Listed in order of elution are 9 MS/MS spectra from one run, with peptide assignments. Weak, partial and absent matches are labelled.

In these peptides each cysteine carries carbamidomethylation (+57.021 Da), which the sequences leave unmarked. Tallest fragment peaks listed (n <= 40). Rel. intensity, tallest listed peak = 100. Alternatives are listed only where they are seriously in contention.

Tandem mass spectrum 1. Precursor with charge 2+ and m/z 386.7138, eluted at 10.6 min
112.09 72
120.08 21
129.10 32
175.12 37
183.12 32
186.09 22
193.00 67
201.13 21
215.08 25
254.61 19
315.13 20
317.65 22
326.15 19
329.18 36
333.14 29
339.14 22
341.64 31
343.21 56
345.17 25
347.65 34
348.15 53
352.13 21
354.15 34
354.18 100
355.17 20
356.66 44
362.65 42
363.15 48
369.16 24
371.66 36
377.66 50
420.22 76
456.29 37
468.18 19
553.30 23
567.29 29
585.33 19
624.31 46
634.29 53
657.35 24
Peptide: ANEIAPR with an M+2 precursor
ID confidence: moderate
Identified fragments:
112.09 72 imm(R-NH3)
120.08 21 ?
129.10 32 ?
175.12 37 y1
183.12 32 ?
186.09 22 b2
193.00 67 ?
201.13 21 ?
215.08 25 ?
254.61 19 ?
315.13 20 b3
317.65 22 ?
326.15 19 ?
329.18 36 ?
333.14 29 ?
339.14 22 ?
341.64 31 ?
343.21 56 y3
345.17 25 ?
347.65 34 ?
348.15 53 ?
352.13 21 ?
354.15 34 ?
354.18 100 ?
355.17 20 ?
356.66 44 ?
362.65 42 ?
363.15 48 ?
369.16 24 ?
371.66 36 ?
377.66 50 ?
420.22 76 ?
456.29 37 y4
468.18 19 ?
553.30 23 ?
567.29 29 ?
585.33 19 y5
624.31 46 ?
634.29 53 ?
657.35 24 ?

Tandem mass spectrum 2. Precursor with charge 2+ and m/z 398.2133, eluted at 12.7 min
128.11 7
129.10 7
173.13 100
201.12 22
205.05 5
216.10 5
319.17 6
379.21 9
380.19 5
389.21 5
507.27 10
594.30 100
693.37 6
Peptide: TVSQFGR with an M+1 precursor
ID confidence: very strong
Share of listed intensity explained: 88%; Cleavages seen: 4 of 6
Identified fragments:
128.11 7 ?
129.10 7 ?
173.13 100 a2
201.12 22 b2
205.05 5 ?
216.10 5 int(SQ)
319.17 6 ?
379.21 9 y3
380.19 5 ?
389.21 5 ?
507.27 10 y4
594.30 100 y5
693.37 6 y6

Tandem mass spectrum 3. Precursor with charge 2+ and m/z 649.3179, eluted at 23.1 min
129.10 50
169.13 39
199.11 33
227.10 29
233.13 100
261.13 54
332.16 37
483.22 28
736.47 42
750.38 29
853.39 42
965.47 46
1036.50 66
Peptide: M[Oxidation]LASQDFAELR with an M+1 precursor
ID confidence: strong
Share of listed intensity explained: 56%; Cleavages seen: 3 of 10
Identified fragments:
129.10 50 ?
169.13 39 ?
199.11 33 ?
227.10 29 ?
233.13 100 a2
261.13 54 b2
332.16 37 b3
483.22 28 ?
736.47 42 ?
750.38 29 y6
853.39 42 ?
965.47 46 y8
1036.50 66 y9

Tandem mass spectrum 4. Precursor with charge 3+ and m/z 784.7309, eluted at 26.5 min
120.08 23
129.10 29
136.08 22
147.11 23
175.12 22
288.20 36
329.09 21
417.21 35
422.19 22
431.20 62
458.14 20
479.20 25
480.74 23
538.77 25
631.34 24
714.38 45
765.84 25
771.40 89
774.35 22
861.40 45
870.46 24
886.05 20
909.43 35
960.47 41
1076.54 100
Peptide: FHHPENVVITTPANYVEDLR with an M+1 precursor
ID confidence: strong
Share of listed intensity explained: 52%; Cleavages seen: 7 of 19
Identified fragments:
120.08 23 imm(F)
129.10 29 ?
136.08 22 imm(Y)
147.11 23 ?
175.12 22 y1
288.20 36 y2
329.09 21 ?
417.21 35 ?
422.19 22 b3
431.20 62 b7++
458.14 20 ?
479.20 25 ?
480.74 23 b8++
538.77 25 y9++
631.34 24 y5
714.38 45 ?
765.84 25 ?
771.40 89 ?
774.35 22 ?
861.40 45 b7
870.46 24 ?
886.05 20 ?
909.43 35 ?
960.47 41 b8
1076.54 100 y9

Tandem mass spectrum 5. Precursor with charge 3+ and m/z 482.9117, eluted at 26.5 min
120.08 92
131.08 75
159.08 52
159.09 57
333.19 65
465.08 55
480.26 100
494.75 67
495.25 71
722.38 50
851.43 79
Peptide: ASWLHEELFASR with an M+1 precursor
ID confidence: very strong
Share of listed intensity explained: 93%; Cleavages seen: 6 of 11
Identified fragments:
120.08 92 imm(F)
131.08 75 a2
159.08 52 b2
159.09 57 imm(W)
333.19 65 y3
465.08 55 ?
480.26 100 y4
494.75 67 y8++
495.25 71 y8++ iso1
722.38 50 y6
851.43 79 y7

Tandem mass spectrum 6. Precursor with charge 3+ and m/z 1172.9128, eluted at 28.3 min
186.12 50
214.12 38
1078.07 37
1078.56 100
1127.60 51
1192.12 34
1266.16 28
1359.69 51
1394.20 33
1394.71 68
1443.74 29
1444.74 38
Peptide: NVADDNVAGEFEVPRPQPLTGGAAQVTDYSLQR with an M+2 precursor
ID confidence: weak
Identified fragments:
186.12 50 a2
214.12 38 b2
1078.07 37 y20++
1078.56 100 y20++ iso1
1127.60 51 y21++
1192.12 34 y22++
1266.16 28 ?
1359.69 51 ?
1394.20 33 y26++
1394.71 68 y26++ iso1
1443.74 29 y27++
1444.74 38 ?

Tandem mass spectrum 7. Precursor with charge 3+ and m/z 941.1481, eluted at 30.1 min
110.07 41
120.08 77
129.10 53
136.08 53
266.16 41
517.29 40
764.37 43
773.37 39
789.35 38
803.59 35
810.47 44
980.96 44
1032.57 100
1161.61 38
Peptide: HKIPTADYQNFTEIEPALAYLQEK with an M+2 precursor
ID confidence: weak
Identified fragments:
110.07 41 imm(H)
120.08 77 imm(F)
129.10 53 y1-H2O
136.08 53 imm(Y)
266.16 41 b2
517.29 40 y4
764.37 43 b13-H2O++
773.37 39 b13++
789.35 38 ?
803.59 35 ?
810.47 44 ?
980.96 44 ?
1032.57 100 y9
1161.61 38 y10

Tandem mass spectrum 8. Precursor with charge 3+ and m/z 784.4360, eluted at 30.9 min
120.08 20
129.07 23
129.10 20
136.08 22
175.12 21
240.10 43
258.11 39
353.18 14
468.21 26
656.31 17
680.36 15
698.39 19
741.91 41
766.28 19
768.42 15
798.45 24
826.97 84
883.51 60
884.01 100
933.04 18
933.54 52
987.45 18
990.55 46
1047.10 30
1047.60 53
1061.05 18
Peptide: EQIDVLGLSGAQIRPGMSLPLR with an M+1 precursor
ID confidence: strong
Share of listed intensity explained: 83%; Cleavages seen: 9 of 21
Identified fragments:
120.08 20 ?
129.07 23 int(GA)
129.10 20 ?
136.08 22 ?
175.12 21 y1
240.10 43 b2-H2O
258.11 39 b2
353.18 14 b3-H2O
468.21 26 b4-H2O
656.31 17 ?
680.36 15 b6-H2O
698.39 19 y13++
741.91 41 y14++
766.28 19 ?
768.42 15 ?
798.45 24 y15++
826.97 84 y16++
883.51 60 y17++
884.01 100 y17++ iso1
933.04 18 y18++
933.54 52 y18++ iso1
987.45 18 ?
990.55 46 y19++
1047.10 30 y20++
1047.60 53 y20++ iso1
1061.05 18 ?

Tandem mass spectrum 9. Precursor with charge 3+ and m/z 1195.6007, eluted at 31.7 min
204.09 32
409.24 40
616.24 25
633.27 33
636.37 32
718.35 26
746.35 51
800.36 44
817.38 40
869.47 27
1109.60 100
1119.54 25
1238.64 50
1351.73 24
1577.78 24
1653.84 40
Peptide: NSNVM[Oxidation]AIAPTATISNICGVSQSIEPTFQNLYVK with an M+1 precursor
ID confidence: strong
Share of listed intensity explained: 82%; Cleavages seen: 9 of 32
Identified fragments:
204.09 32 ?
409.24 40 y3
616.24 25 b6-NH3
633.27 33 b6
636.37 32 y5
718.35 26 a7
746.35 51 b7
800.36 44 b8-NH3
817.38 40 b8
869.47 27 ?
1109.60 100 y9
1119.54 25 ?
1238.64 50 y10
1351.73 24 y11
1577.78 24 ?
1653.84 40 y14

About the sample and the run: Metaproteomic analysis of biological traces recovered from historical garments to identify proteins from humans, microbes and other organisms. Thirteen textile samples were analysed. Recorded for this sample: material: biological traces on historical clothing; extract: SDS-PAGE single band, trypsin digest. The protease here was trypsin. The measurements were made on Orbitrap Astral.